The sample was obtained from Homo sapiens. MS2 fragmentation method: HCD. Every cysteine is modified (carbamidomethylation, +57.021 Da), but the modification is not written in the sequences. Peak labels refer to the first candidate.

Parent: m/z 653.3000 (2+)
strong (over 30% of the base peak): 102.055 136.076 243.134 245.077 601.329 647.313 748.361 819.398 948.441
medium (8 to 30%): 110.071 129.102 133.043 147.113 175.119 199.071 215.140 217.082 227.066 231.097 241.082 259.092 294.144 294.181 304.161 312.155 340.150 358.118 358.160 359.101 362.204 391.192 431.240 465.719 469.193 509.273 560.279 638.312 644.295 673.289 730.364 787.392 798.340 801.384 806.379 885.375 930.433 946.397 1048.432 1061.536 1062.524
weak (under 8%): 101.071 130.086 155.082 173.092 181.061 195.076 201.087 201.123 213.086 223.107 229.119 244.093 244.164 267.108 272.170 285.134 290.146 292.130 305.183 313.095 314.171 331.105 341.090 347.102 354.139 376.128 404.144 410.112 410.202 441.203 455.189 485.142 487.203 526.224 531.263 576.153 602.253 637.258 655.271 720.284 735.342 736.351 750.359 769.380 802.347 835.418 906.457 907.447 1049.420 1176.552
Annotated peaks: {"y1 +K": 147.11, "y2 +F": 294.18, "y3 +H": 431.24, "y4 +E": 560.28, "y5 +S": 647.31, "y6 +T": 748.36, "y7 +A": 819.40, "y7^2": 410.20, "y8 +E": 948.44, "y9^2 +L": 531.26, "y10 +D": 1176.55, "b2 +ED": 245.08, "b3 +L": 358.16, "b4 +E": 487.20, "y1-H2O": 129.10, "y1-NH3": 130.09, "y7-H2O": 801.38, "y8-H2O": 930.43, "y8-H2O^2": 465.72, "b2-H2O": 227.07, "b3-H2O": 340.15, "b4-H2O": 469.19, "a1": 102.06, "a2": 217.08, "parent-H2O^2": 644.30, "internal-AT-H2O": 155.08, "internal-AT": 173.09, "internal-EA": 201.09, "internal-DL-CO": 201.12, "internal-LE-CO": 215.14, "internal-DL": 229.12, "internal-LE": 243.13, "internal-EH": 267.11, "internal-HF": 285.13, "internal-LEA": 314.17, "internal-SEH": 354.14, "internal-TSEH": 455.19, "immonium H": 110.07}
Assignment: EDLEATSEHFK [very high]
Formula: C56H84N14O22
Error: -2.3 ppm
Intensity explained: 53%
Bonds covered: 10 of 10
Protein: Vesicle-associated membrane protein 8 (VAMP8, Q9BV40)
Precursor neutral mass: 1304.585 Da
Order not fixed by the main ion series: none